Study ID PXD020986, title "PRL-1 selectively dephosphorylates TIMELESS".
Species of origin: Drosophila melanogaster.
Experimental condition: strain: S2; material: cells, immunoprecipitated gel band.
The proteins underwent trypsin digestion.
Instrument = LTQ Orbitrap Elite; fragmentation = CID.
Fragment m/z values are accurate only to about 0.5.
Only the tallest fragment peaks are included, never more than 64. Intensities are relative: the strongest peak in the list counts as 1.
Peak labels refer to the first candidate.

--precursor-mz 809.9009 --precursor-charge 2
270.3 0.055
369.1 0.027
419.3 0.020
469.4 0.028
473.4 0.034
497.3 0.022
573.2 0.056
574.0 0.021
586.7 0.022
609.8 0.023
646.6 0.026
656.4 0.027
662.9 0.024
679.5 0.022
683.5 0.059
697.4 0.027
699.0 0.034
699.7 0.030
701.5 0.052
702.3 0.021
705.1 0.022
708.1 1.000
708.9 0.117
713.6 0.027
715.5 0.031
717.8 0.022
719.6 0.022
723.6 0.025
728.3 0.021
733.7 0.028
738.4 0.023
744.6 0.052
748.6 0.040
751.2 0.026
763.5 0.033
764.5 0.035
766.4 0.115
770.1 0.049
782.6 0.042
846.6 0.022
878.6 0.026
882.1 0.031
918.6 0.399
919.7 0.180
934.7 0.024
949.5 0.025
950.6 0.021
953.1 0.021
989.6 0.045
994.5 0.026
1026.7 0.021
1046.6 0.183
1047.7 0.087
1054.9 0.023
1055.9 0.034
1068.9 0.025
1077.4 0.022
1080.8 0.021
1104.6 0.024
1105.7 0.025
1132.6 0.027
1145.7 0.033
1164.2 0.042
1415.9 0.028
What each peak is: 473.4 y5, 764.5 y7, 918.6 y9, 989.6 y10, 1046.6 y11, 1145.7 y12, 708.1 y15^2, 701.5 b8, 683.5 b8-H2O, 702.3 b8 M+1, 919.7 y9 M+1, 1047.7 y11 M+1
Possible identities:
* GFPGDVGAPGQYGLAGR | 90%
Modifications: none
Theoretical neutral mass: 1617.7900 Da
Precursor mass error: -1.7 ppm
Intensity explained: 56%
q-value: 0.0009
Taxon: Drosophila melanogaster
Measured neutral mass: 1617.787 Da